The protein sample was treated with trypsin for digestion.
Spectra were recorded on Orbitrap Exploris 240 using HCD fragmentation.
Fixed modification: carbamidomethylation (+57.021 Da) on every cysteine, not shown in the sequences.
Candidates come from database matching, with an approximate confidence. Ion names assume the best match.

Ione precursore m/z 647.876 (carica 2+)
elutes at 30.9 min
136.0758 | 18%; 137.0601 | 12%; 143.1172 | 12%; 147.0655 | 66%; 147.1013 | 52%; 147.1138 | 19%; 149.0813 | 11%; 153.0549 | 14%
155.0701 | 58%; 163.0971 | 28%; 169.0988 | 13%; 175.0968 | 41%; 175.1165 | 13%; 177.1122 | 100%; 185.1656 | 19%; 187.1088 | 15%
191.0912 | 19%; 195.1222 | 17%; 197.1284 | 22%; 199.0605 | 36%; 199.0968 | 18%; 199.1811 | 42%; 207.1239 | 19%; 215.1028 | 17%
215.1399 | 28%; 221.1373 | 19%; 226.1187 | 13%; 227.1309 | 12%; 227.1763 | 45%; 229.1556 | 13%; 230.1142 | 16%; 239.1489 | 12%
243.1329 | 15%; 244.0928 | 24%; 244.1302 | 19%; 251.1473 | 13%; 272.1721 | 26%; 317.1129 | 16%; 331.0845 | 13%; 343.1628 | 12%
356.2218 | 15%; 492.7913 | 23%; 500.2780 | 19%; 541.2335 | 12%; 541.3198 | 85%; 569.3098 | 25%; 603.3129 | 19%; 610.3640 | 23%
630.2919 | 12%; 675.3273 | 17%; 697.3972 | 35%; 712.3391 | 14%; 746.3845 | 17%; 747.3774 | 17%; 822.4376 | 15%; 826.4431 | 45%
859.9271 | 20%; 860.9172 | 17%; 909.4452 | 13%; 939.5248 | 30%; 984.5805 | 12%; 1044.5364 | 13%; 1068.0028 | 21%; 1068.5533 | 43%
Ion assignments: y(1) +R 175.1165, y(2) +P 272.1721, y(5) +PQI 610.3640, y(6) +S 697.3972, y(7) +E 826.4431, y(8) +I 939.5248, y(9) +E 1068.5533, b(2) +IL 227.1763, b(3) +E 356.2218, a(2) 199.1811
Candidate: ILEIESPQIPR
Reliability: 99%
Mods: none; Explained intensity: 21%; Backbone bonds with an ion: 7 of 10; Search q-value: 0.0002; Neutral mass: 1293.737 Da; Order not shown by the fragments: P7-I9